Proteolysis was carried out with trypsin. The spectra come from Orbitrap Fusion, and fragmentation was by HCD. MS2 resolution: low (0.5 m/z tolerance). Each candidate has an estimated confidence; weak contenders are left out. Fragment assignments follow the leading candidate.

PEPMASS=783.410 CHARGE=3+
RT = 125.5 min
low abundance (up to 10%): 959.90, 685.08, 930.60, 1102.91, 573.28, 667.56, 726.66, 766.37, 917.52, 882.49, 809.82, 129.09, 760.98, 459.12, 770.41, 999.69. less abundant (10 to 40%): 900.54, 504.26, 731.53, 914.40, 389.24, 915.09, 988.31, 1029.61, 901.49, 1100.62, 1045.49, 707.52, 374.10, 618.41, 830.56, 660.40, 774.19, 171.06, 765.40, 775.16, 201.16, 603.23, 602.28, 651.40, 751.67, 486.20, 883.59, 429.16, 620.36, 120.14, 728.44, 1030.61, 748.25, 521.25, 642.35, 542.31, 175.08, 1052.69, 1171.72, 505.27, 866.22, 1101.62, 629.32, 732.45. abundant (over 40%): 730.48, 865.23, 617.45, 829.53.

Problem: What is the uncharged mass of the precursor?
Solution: That works out to 2347.208 Da: (m/z − 1.00728) × 3.

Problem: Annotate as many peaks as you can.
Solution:
mz,ion
175.08,y1
389.24,y3
504.26,y4
617.45,y5
730.48,y6
829.53,y7
900.54,y8
1029.61,y9
1100.62,y10
1171.72,y11
865.23,y16++
914.40,y17++
988.31,y18++
1045.49,y19++
1102.91,y20++
374.10,b4
521.25,b5
620.36,b6
660.40,b13++
809.82,b16++
882.49,y8-H2O
602.28,b6-H2O
603.23,b6-NH3
651.40,b13-H2O++
120.14,immonium F
505.27,y4 13C
618.41,y5 13C
731.53,y6 13C
830.56,y7 13C
901.49,y8 13C
1030.61,y9 13C
1101.62,y10 13C

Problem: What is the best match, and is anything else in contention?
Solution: GSNDFVTNVDKAAEAVIIDTIR
P(correct): 0.99

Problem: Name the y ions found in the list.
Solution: y1, y3, y4, y5, y6, y7, y8, y9, y10, y11, y16, y17, y18, y19 and y20.

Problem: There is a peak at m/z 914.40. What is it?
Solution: m/z 914.40 is y17++: the last 17 residues (VTNVDKAAEAVIIDTIR), charge 2+.

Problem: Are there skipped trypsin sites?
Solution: 1 missed: after K11.